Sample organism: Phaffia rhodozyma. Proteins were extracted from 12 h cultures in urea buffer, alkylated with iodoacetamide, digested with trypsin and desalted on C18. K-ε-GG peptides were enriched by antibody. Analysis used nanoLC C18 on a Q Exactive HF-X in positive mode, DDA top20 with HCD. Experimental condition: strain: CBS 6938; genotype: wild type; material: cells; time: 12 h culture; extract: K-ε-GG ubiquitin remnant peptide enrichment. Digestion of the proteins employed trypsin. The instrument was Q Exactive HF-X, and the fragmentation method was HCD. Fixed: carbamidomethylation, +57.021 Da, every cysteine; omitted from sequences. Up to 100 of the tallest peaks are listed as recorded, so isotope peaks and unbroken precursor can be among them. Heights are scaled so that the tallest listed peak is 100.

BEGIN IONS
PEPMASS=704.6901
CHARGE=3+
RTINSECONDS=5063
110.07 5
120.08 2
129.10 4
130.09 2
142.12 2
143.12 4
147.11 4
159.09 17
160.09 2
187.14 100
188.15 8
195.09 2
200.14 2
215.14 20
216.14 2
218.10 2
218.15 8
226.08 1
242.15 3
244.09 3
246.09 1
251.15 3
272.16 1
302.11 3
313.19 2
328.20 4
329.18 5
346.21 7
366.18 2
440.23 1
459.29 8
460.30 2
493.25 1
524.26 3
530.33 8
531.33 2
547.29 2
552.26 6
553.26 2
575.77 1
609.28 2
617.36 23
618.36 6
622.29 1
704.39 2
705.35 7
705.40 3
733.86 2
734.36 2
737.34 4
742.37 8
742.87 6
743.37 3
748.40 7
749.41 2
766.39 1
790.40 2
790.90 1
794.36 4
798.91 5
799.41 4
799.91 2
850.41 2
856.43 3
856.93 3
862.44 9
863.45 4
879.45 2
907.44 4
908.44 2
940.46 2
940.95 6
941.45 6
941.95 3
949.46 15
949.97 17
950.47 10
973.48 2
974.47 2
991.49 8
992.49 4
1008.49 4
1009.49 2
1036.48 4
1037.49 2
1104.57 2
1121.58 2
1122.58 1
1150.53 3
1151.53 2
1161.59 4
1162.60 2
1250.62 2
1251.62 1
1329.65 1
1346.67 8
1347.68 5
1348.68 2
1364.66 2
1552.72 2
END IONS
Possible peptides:
* TLWDIHGQGLENMSALQAK (99%)
Mods: none | Calculated mass: 2111.0470 Da | Error: +0.7 ppm | Intensity explained: 88% | Bonds covered: 16 of 18 | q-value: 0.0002 | Residues the ladder does not order: T1-L2, G7-Q8
Peak annotations: 110.07 H immonium; 129.10 y1-H2O; 130.09 y1-NH3; 147.11 y1; 159.09 W immonium; 160.09 W immonium 13C; 187.14 a2; 188.15 a2 13C; 195.09 internal-HG; 200.14 y2-H2O; 215.14 b2; 216.14 b2 13C; 218.10 internal-NM-CO; 218.15 y2; 226.08 internal-EN-H2O; 242.15 internal-LQ; 244.09 internal-EN; 246.09 internal-NM; 251.15 internal-IH; 272.16 internal-SAL; 302.11 internal-WD; 313.19 internal-ALQ; 328.20 y3-H2O; 329.18 y3-NH3; 346.21 y3; 366.18 internal-DIH; 459.29 y4; 460.30 y4 13C; 530.33 y5; 531.33 y5 13C; 552.26 internal-WDIH; 553.26 internal-WDIH 13C; 617.36 y6; 618.36 y6 13C; 733.86 y14-NH3 2+; 734.36 y14-NH3 2+ 13C; 742.37 y14 2+; 742.87 y14 2+ 13C; 743.37 y14 2+ 13C2; 748.40 y7; 749.41 y7 13C; 766.39 b6; 790.40 y15-NH3 2+; 790.90 y15-NH3 2+ 13C; 798.91 y15 2+; 799.41 y15 2+ 13C; 799.91 y15 2+ 13C2; 856.43 y16 2+; 856.93 y16 2+ 13C; 862.44 y8; 863.45 y8 13C; 940.46 y17-H2O 2+; 940.95 y17-NH3 2+; 941.45 y17-NH3 2+ 13C; 941.95 y17-NH3 2+ 13C2; 949.46 y17 2+; 949.97 y17 2+ 13C; 950.47 y17 2+ 13C2; 973.48 y9-H2O; 974.47 y9-NH3; 991.49 y9; 992.49 y9 13C; 1008.49 b9; 1009.49 b9 13C; 1104.57 y10; 1121.58 b10; 1122.58 b10 13C; 1161.59 y11; 1162.60 y11 13C; 1250.62 b11; 1251.62 b11 13C; 1329.65 y13-NH3; 1346.67 y13; 1347.68 y13 13C; 1348.68 y13 13C2; 1364.66 b12